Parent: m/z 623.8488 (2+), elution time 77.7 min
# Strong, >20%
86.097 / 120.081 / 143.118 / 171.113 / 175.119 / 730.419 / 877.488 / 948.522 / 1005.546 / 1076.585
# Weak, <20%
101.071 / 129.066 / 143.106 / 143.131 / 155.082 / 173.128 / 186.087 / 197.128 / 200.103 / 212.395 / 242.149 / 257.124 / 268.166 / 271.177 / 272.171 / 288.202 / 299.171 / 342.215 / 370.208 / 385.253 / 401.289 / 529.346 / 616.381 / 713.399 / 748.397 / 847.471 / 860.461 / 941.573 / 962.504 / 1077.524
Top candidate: GLAGAFNSQILR (99%)
Elemental formula: C55H91N17O16; Monoisotopic mass: 1245.6830 Da; Neutral mass: 1245.683 Da; Order not shown by the fragments: G1-L2
Peak labels:
  175.119 y1
  288.202 y2
  401.289 y3
  529.346 y4
  616.381 y5
  730.419 y6
  877.488 y7
  948.522 y8
  1005.546 y9
  1076.585 y10
  171.113 b2
  242.149 b3
  299.171 b4
  370.208 b5
  271.177 y2-NH3
  713.399 y6-NH3
  860.461 y7-NH3
  143.118 a2
  342.215 a5
  129.066 internal AG
  200.103 internal AGA
  86.097 immonium L/I
  101.071 immonium Q
  120.081 immonium F

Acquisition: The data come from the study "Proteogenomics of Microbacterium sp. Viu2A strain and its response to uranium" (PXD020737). Source organism: Microbacterium sp. The digestion used trypsin. The spectra were recorded on Q Exactive HF.